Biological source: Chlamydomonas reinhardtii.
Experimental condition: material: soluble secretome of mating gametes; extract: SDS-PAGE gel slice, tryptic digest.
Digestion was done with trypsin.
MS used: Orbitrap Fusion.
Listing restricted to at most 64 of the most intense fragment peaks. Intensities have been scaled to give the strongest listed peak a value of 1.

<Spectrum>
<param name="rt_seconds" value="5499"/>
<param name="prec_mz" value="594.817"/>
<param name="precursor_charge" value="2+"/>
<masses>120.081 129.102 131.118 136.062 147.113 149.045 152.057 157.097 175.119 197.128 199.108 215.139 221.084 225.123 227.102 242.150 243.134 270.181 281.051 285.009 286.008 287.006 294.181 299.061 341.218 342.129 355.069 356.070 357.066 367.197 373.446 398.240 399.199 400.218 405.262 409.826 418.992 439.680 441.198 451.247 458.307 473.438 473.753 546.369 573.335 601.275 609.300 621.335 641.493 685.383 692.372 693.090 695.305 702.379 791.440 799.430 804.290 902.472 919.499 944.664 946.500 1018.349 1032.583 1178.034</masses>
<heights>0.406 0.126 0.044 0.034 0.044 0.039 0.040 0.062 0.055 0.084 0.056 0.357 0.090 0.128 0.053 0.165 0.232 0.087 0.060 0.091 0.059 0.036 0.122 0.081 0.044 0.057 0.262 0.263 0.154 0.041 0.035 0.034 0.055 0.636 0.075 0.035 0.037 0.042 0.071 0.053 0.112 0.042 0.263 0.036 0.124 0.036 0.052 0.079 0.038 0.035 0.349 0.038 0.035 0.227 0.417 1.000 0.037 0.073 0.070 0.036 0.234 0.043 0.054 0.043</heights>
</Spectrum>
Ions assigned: 175.119 (y1), 458.307 (y4), 573.335 (y5), 702.379 (y6), 799.430 (y7), 400.218 (y7^2), 946.500 (y8), 473.753 (y8^2), 243.134 (b2), 225.123 (b2-18), 215.139 (a2), 199.108 (int(PE-28)), 227.102 (int(PE)), 342.129 (int(PED)), 441.198 (int(PEDV)), 120.081 (imm. F)
Match: ELFPEDVIAR
Match probability: 0.99
Elemental formula: C54H85N13O17 | Monoisotopic mass: 1187.6186 Da | Share of listed intensity explained: 51% | Bonds covered: 6 of 9 | From protein: alanine transaminase (CHLRE_06g284700v5, A0A2K3DPY9) | Position in protein: 114-123 | Neutral mass: 1187.619 Da